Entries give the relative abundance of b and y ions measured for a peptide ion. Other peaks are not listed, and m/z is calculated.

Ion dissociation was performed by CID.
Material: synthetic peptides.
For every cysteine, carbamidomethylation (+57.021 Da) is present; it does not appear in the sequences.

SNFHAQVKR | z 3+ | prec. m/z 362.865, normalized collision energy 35
152.11|1 = y2 2+
175.12|11 = y1
202.08|19 = b2
265.67|1 = y4 2+
279.13|1 = b5 2+
301.19|11 = y5 2+
303.21|4 = y2
343.16|4 = b6 2+
349.15|4 = b3
369.72|19 = y6 2+
392.69|1 = b7 2+
402.28|4 = y3
443.26|100 = y7 2+
456.74|3 = b8 2+
486.21|9 = b4
500.28|10 = y8 2+
530.34|3 = y4
557.25|1 = b5
601.38|5 = y5
685.31|1 = b6
738.44|1 = y6
784.37|1 = b7
912.47|1 = b8

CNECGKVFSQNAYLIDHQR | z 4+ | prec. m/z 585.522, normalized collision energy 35
175.12|2 = y1
220.62|13 = y3 2+
223.45|1 = y5 3+
261.15|1 = y6 3+
275.08|10 = b2
278.14|4 = y4 2+
303.18|11 = y2
315.50|1 = y7 3+
334.68|14 = y5 2+
339.18|2 = y8 3+
375.14|4 = b6 2+
377.20|1 = y9 3+
391.22|15 = y6 2+
404.12|14 = b3
424.67|13 = b7 2+
440.24|26 = y3
448.89|7 = y11 3+
472.75|27 = y7 2+
497.92|24 = y12 3+
498.21|24 = b8 2+
508.27|14 = y8 2+
530.94|9 = y13 3+
541.72|6 = b9 2+
555.26|58 = y4
564.15|14 = b4
565.29|33 = y9 2+
573.64|11 = y14 3+
592.64|9 = y15 3+
605.75|6 = b10 2+
621.18|15 = b5
629.32|19 = y10 2+
662.77|16 = b11 2+
668.35|56 = y5
672.84|99 = y11 2+
679.64|5 = b17 3+
689.00|70 = y17 3+
698.29|29 = b12 2+
722.32|10 = b18 3+
727.02|14 = y18 3+
746.37|100 = y12 2+
749.27|19 = b6
779.82|16 = b13 2+
781.43|36 = y6
795.90|42 = y13 2+
836.37|9 = b14 2+
848.34|10 = b7
888.46|3 = y15 2+
892.91|1 = b15 2+
944.49|20 = y7
950.42|3 = b16 2+
968.48|1 = y16 2+
995.41|4 = b8
1015.53|3 = y8
1018.95|1 = b17 2+
1033.00|1 = y17 2+
1082.44|1 = b9
1129.57|1 = y9
1210.50|1 = b10
1257.63|1 = y10
1344.67|1 = y11
1395.58|1 = b12

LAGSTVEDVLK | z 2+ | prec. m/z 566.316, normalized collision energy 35
185.13|14 = b2
242.15|7 = b3
260.20|9 = y2
302.17|4 = y5 2+
329.18|7 = b4
351.71|1 = y6 2+
359.27|8 = y3
402.23|3 = y7 2+
430.23|5 = b5
445.75|3 = y8 2+
474.26|12 = y9 2+
474.29|12 = y4
509.77|9 = y10 2+
529.30|10 = b6
603.33|31 = y5
658.34|4 = b7
702.40|32 = y6
773.37|7 = b8
803.45|34 = y7
872.44|8 = b9
890.48|11 = y8
947.50|100 = y9
985.52|8 = b10
1018.54|12 = y10

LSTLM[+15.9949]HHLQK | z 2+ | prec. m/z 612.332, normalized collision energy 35
201.12|1 = b2
275.17|12 = y2
302.17|3 = b3
331.69|1 = y5 2+
350.18|1 = b6 2+
388.26|21 = y3
405.21|2 = y6 2+
415.26|3 = b4
418.71|1 = b7 2+
461.75|19 = y7 2+
475.25|4 = b8 2+
512.27|59 = y8 2+
525.31|47 = y4
539.28|100 = b9 2+
555.79|28 = y9 2+
562.29|21 = b5
662.37|41 = y5
699.35|22 = b6
809.41|28 = y6
836.41|26 = b7
922.49|10 = y7
949.49|36 = b8
1023.54|6 = y8
1077.55|21 = b9
1110.57|1 = y9

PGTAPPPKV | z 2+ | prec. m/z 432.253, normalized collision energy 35
155.08|7 = b2
246.18|3 = y2
256.13|12 = b3
269.17|7 = y5 2+
304.69|1 = y6 2+
327.17|42 = b4
343.23|10 = y3
355.22|1 = y7 2+
373.71|17 = b8 2+
424.22|49 = b5
440.29|13 = y4
521.27|7 = b6
537.34|100 = y5
608.38|11 = y6
618.32|5 = b7
709.42|10 = y7
746.42|5 = b8
766.45|9 = y8

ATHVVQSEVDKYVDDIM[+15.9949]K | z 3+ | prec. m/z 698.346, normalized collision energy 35
204.12|1 = y3 2+
205.11|1 = b4 2+
294.15|6 = y2
310.15|19 = b3
319.15|1 = y5 2+
362.19|1 = b7 2+
368.68|1 = y6 2+
407.23|22 = y3
409.22|20 = b4
426.71|2 = b8 2+
450.21|4 = y7 2+
476.25|1 = b9 2+
508.29|12 = b5
514.26|21 = y8 2+
522.26|38 = y4
571.77|3 = y9 2+
597.81|8 = b11 2+
621.31|21 = y10 2+
636.35|10 = b6
637.29|17 = y5
679.34|17 = b12 2+
685.83|28 = y11 2+
723.38|4 = b7
728.88|5 = b13 2+
729.35|15 = y12 2+
736.35|20 = y6
786.39|37 = b14 2+
793.37|15 = y13 2+
842.91|100 = y14 2+
843.90|38 = b15 2+
852.42|10 = b8
892.44|84 = y15 2+
899.42|32 = y7
900.44|14 = b16 2+
951.49|14 = b9
960.97|10 = y16 2+
973.96|12 = b17 2+
1011.50|2 = y17 2+
1027.51|5 = y8
1066.52|18 = b10
1142.54|6 = y9
1194.61|3 = b11
1241.61|2 = y10
1456.74|1 = b13
1457.68|2 = y12
1684.81|1 = y14

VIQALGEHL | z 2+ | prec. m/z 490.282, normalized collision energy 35
213.16|38 = b2
228.12|1 = y4 2+
269.16|8 = y2
284.66|6 = y5 2+
320.18|1 = y6 2+
341.22|38 = b3
384.21|63 = y7 2+
398.20|10 = y3
412.26|26 = b4
424.73|23 = b8 2+
440.75|10 = y8 2+
455.22|96 = y4
525.34|48 = b5
568.31|32 = y5
582.36|7 = b6
639.35|65 = y6
711.40|4 = b7
767.40|100 = y7
848.46|4 = b8
880.49|2 = y8

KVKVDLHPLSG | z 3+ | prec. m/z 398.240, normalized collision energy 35
163.07|42 = y2
228.17|8 = b2
276.16|2 = y3
285.68|6 = b5 2+
312.18|1 = y6 2+
342.23|4 = b6 2+
356.27|5 = b3
369.69|3 = y7 2+
373.21|96 = y4
410.76|68 = b7 2+
419.23|1 = y8 2+
455.33|5 = b4
459.28|12 = b8 2+
483.27|5 = y9 2+
515.82|100 = b9 2+
532.81|38 = y10 2+
559.34|56 = b10 2+
570.36|3 = b5
623.35|3 = y6
683.45|2 = b6
738.38|1 = y7
820.50|1 = b7
917.56|1 = b8

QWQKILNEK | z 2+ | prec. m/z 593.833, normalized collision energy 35
252.14|3 = y4 2+
276.16|19 = y2
286.15|2 = b4 2+
315.15|20 = b2
390.20|64 = y3
399.24|2 = b6 2+
436.76|8 = y7 2+
443.20|17 = b3
456.26|11 = b7 2+
503.28|100 = y4
520.78|53 = b8 2+
529.80|45 = y8 2+
571.30|51 = b4
616.37|83 = y5
684.38|11 = b5
744.46|63 = y6
797.47|19 = b6
872.52|74 = y7
911.51|15 = b7
1040.55|20 = b8
1058.60|15 = y8